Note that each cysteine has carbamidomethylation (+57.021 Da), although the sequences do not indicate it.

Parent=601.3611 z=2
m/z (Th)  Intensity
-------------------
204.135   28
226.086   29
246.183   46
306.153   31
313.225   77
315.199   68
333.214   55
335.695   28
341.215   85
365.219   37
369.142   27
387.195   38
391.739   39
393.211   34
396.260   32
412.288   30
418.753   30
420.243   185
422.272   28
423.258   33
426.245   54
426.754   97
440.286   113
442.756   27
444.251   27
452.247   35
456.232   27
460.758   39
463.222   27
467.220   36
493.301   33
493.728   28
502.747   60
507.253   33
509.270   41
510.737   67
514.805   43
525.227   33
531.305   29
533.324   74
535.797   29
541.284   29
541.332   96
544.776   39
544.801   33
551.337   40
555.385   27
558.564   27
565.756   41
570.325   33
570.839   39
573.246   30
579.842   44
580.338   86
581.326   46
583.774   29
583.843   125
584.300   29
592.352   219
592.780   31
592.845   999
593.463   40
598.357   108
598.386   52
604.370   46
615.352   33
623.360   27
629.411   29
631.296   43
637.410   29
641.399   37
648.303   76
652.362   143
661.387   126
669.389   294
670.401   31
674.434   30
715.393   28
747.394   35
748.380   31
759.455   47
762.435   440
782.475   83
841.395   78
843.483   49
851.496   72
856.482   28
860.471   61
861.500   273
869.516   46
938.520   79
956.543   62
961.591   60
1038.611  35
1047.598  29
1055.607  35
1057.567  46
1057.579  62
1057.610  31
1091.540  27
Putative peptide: [+26.0157]-KSVVTGAISSVK
Confidence in the match: 85%
PTMs: an acetaldehyde adduct on the N-terminus
Monoisotopic mass: 1200.7078 Da
Error: -0.1 ppm
Bond coverage: 10 of 11
Order taken from the database: S2-V3
Matched peaks:
  246.18 y2
  313.23 a3
  315.20 y3-H2O
  333.21 y3
  341.22 b3
  391.74 b8^2
  412.29 a4
  420.24 y4
  422.27 b4-H2O
  423.26 b4-NH3
  426.25 b9-H2O^2
  440.29 b4
  533.32 y5
  541.33 b5
  580.34 b6-H2O
  581.33 b6-NH3
  592.35 prec-H2O^2
  592.85 prec-NH3^2
  598.36 b6
  604.37 y6
  641.40 a7
  652.36 b7-NH3
  661.39 y7
  669.39 b7
  762.44 y8
  782.48 b8
  843.48 y9-H2O
  851.50 b9-H2O
  861.50 y9
  869.52 b9
  938.52 b10-H2O
  956.54 b10
  1047.60 y11
  1055.61 b11

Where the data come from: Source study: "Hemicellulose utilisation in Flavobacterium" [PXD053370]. Species of origin: Flavobacterium sp. F52. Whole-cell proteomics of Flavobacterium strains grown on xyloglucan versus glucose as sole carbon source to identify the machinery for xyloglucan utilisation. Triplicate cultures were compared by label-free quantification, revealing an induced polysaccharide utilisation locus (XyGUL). Digestion of the proteins employed trypsin. Instrument of acquisition: Orbitrap Fusion.